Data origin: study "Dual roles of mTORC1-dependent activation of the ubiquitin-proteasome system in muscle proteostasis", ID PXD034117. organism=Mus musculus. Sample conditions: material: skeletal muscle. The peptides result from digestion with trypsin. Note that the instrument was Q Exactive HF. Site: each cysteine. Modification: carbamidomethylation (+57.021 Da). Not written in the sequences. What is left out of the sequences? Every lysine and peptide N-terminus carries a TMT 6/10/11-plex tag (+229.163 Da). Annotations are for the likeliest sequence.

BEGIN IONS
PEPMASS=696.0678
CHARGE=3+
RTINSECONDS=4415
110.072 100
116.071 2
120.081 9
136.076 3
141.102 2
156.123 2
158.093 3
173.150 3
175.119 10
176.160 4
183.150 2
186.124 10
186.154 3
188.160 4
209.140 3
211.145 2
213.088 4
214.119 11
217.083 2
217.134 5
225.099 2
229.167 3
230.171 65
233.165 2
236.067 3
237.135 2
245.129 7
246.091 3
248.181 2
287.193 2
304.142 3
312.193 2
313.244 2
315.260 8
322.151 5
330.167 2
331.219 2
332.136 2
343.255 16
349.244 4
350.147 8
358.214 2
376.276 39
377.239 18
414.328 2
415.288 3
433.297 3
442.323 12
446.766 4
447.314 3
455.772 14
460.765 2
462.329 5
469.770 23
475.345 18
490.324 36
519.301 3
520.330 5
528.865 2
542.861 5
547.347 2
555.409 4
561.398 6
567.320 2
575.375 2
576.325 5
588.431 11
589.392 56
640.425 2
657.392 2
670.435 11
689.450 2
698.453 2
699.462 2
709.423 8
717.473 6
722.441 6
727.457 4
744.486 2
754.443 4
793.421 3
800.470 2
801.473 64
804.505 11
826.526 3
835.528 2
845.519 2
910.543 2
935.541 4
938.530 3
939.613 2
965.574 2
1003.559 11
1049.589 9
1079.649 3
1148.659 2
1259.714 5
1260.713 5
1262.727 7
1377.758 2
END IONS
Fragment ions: 376.28 [y1 +K], 475.35 [y2 +V], 588.43 [y3 +L], 717.47 [y4 +E], 804.51 [y5 +S], 935.54 [y6 +M], 1049.59 [y7 +N], 1148.66 [y8 +V], 377.24 [b1 +F], 490.32 [b2 +L], 589.39 [b3 +V], 801.47 [b5 +PD], 938.53 [b6 +H], 469.77 [b6²⁺], 519.30 [b7²⁺ +V], 576.33 [b8²⁺ +N], 699.46 [y4-H2O], 460.77 [b6-H2O²⁺], 567.32 [b8-H2O²⁺], 349.24 [a1], 462.33 [a2], 561.40 [a3], 910.54 [a6], 186.12 [int(VN-CO)], 209.14 [int(HV-CO)], 213.09 [int(PD)], 214.12 [int(VN)], 217.08 [int(SE)], 237.14 [int(HV)], 246.09 [int(NM)], 330.17 [int(SEL)], 350.15 [int(PDH)], 110.07 [Imm-H], 120.08 [Imm-F], 230.17 [intact tag]
Interpretation: FLVPDHVNMSELVK
Confidence: confident
PTMs: only the fixed ones
Precursor error: +5.6 ppm
Intensity explained: 68%
From protein: Microtubule-associated protein 1 light chain 3 alpha (Map1lc3a, Q91VR7)
Residues: 52-65
Observed mass: 2085.182 Da